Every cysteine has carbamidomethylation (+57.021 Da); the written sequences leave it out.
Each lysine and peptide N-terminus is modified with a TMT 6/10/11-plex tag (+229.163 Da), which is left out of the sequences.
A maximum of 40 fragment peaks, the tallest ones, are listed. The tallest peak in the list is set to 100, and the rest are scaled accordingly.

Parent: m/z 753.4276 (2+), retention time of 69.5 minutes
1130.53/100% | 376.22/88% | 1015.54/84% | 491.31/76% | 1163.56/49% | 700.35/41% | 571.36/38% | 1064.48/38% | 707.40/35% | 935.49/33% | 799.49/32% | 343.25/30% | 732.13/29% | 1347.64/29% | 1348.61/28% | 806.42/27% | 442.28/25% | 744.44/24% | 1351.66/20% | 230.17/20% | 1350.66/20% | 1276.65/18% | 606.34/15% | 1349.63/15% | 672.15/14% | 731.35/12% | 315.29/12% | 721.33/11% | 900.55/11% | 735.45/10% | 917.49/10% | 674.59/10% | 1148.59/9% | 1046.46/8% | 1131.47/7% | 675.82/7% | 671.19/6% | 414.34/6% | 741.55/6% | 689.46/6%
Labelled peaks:
376.22	y_1 +K
491.31	y_2 +D
606.34	y_3 +D
707.40	y_4 +T
806.42	y_5 +V
935.49	y_6 +E
1064.48	y_7 +E
1163.56	y_8 +V
343.25	b_1 +L
442.28	b_2 +V
571.36	b_3 +E
700.35	b_4 +E
799.49	b_5 +V
900.55	b_6 +T
1015.54	b_7 +D
1130.53	b_8 +D
689.46	y_4-18
917.49	y_6-18
1046.46	y_7-18
315.29	a_1
414.34	a_2
744.44	precursor-18^2
1131.47	b_8 iso1
Match: LVEEVTDDK 0.99
Modifications: only the fixed ones | Formula: C60[13C]8H114N12[15N]2O23 | Explained intensity: 75% | Bonds covered: 8 of 8

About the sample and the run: Source organism: Homo sapiens. The sample: run type: fraction series; strain: Jurkat; material: cells; health: T-cell acute lymphoblastic leukemia cell line; time: 4 hours; tmt channels: vehicle (DMSO) x3, ALV1 1 µM, ALV2 1 µM; fraction: 6. The proteins had been digested by trypsin. Note that the data were acquired on Orbitrap Fusion Lumos with CID fragmentation. Fragments were measured at unit resolution, so match them within 0.5 m/z.